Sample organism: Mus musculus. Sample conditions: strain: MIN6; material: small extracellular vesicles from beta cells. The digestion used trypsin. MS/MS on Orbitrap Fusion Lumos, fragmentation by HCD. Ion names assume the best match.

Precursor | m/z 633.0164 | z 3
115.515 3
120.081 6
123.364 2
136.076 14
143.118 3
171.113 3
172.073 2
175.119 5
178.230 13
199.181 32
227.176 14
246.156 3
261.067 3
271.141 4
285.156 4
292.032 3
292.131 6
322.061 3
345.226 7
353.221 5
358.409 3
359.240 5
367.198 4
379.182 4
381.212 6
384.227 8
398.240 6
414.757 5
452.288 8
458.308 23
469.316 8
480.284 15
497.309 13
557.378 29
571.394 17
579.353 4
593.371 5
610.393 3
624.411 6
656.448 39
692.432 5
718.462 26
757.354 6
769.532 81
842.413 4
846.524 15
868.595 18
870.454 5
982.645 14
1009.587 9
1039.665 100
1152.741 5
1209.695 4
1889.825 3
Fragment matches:
ion	m/z
F immonium	120.081
Y immonium	136.076
a2	143.118
b2	171.113
y1	175.119
y3	345.226
b4-18	381.212
y4	458.308
y5	571.394
y6	718.462
b8-18	757.354
y7	846.524
y8	1009.587
y10	1209.695
Ranked matches: {"VAIDASMSIYQFLIAVR": 0.99}
Theoretical neutral mass: 1896.0179 Da | Error: +5.0 ppm | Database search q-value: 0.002 | Taxon: Mus musculus | Neutral mass: 1896.027 Da | Stretches of unproven order: V1-A2, I3-M7, S8-I9, A15-V16
Further peaks fit a co-eluting peptide: LLGNVLVVVLAR (2+, m/z 633.42): b2 227.176, y2 246.156, y3 359.240, b4 398.240, b5 497.309, y5 557.378, b6 610.393, y6 656.448, y7 769.532, y8 868.595, y9 982.645, y10 1039.665, y11 1152.741